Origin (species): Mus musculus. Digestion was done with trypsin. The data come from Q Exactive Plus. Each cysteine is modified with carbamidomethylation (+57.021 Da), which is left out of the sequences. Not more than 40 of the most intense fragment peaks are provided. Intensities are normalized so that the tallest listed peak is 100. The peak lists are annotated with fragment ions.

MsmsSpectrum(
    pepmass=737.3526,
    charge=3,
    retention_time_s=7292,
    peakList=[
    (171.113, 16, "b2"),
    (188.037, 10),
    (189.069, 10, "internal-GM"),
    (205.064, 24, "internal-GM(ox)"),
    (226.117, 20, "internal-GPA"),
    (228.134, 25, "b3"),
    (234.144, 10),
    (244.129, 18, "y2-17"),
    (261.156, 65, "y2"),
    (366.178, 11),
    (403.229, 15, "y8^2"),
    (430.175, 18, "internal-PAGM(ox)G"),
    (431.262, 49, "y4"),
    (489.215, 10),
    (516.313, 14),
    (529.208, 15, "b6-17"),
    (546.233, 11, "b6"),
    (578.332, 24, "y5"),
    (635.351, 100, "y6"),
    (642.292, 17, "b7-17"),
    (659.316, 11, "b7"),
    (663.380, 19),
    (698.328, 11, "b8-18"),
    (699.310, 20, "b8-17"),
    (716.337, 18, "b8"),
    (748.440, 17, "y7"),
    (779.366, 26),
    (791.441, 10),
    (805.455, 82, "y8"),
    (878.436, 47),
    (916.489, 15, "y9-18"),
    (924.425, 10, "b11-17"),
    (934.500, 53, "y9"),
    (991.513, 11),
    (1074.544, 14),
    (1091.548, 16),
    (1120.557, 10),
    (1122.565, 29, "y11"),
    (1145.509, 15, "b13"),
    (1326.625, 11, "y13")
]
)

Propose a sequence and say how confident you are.
#1 GIGM(ox)GNLGPAGM(ox)GMEGIGFGINK (highly likely, 95%)

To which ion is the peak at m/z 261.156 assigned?
The peak at m/z 261.156 comes from y2, that is, the last 2 residues (NK), charge 1+.